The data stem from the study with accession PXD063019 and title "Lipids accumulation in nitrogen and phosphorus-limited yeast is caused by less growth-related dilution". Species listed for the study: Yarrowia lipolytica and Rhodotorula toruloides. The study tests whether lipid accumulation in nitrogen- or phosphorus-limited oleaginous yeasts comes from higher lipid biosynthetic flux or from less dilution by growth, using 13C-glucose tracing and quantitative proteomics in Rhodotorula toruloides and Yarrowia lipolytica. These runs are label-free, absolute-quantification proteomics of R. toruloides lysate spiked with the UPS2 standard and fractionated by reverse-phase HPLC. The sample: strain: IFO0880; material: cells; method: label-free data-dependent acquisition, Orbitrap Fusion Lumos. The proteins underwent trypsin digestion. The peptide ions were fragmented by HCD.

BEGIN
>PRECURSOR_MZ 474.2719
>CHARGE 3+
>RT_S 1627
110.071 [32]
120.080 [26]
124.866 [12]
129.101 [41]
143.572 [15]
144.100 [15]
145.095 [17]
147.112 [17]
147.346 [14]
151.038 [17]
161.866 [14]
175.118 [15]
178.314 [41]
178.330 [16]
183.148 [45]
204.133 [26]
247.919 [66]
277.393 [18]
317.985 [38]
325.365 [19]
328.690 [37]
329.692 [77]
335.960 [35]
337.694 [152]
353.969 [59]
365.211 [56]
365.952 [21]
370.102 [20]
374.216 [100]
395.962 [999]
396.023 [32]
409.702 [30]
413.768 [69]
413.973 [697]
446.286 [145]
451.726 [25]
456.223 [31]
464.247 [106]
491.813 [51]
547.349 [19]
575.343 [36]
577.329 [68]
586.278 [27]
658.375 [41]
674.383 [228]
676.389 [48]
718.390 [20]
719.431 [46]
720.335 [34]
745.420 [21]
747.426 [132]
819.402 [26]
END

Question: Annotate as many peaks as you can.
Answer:
m/z 175.118: y1 +R
m/z 464.247: y4 +STT
m/z 577.329: y5 +L
m/z 674.383: y6 +P
m/z 337.694: y6^2+
m/z 745.420: y7 +A
m/z 575.343: b5
m/z 676.389: b6 +T
m/z 747.426: b7 +A
m/z 374.216: b7^2+
m/z 328.690: y6-H2O^2+
m/z 658.375: b6-H2O
m/z 329.692: b6-H2O^2+
m/z 365.211: b7-H2O^2+
m/z 547.349: a5
m/z 719.431: a7
m/z 110.071: imm(H)

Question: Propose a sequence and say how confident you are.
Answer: HRPLATAPLSTTR [99%]

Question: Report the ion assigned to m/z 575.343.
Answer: It is b5 at m/z 575.343: the first 5 residues (HRPLA), charge 1+.

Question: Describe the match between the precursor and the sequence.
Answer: By calculation the m/z is 474.2722, which means an error of -0.5 ppm.

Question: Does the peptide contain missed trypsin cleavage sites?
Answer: It has none.

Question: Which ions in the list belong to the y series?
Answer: y1, y4, y5, y6 and y7.